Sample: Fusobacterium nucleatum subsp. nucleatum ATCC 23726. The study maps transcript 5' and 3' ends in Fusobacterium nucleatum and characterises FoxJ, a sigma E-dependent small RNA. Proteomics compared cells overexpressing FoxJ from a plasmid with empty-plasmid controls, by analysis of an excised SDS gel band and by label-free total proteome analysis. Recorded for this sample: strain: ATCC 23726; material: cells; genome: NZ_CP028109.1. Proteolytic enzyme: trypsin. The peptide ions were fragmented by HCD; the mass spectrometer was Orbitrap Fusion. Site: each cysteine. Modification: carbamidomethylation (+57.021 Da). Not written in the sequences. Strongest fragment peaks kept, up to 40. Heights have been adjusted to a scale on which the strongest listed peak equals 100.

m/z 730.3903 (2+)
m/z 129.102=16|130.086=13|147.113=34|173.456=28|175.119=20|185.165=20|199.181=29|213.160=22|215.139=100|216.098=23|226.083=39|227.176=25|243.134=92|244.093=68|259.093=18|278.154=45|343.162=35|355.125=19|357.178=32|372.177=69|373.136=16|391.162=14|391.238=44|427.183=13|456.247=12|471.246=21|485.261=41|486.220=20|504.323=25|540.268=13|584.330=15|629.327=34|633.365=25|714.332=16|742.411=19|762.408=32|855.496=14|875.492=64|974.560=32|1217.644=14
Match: LENEVLEEIIMK (prob. 99%)
Mods: none
Theoretical neutral mass: 1458.7640 Da
Bond coverage: 10 of 11
Species: Fusobacterium nucleatum
Measured neutral mass: 1458.766 Da
Residues the ladder does not order: L1-E2
Identified fragments: y1-H2O at 129.102; y1-NH3 at 130.086; y1 at 147.113; internal-VL-CO at 185.165; internal-II-CO at 199.181; internal-VL at 213.160; a2 at 215.139; internal-EN-CO at 216.098; internal-EN-H2O at 226.083; internal-II at 227.176; b2 at 243.134; internal-EN at 244.093; internal-EE at 259.093; y2 at 278.154; internal-NEV at 343.162; internal-ENE-H2O at 355.125; b3 at 357.178; internal-LEE at 372.177; internal-ENE at 373.136; y3 at 391.238; internal-NEVL at 456.247; internal-EVLE at 471.246; internal-LEEI at 485.261; b4 at 486.220; y4 at 504.323; y5 at 633.365; y6 at 762.408; y7 at 875.492; y8 at 974.560; y10 at 1217.644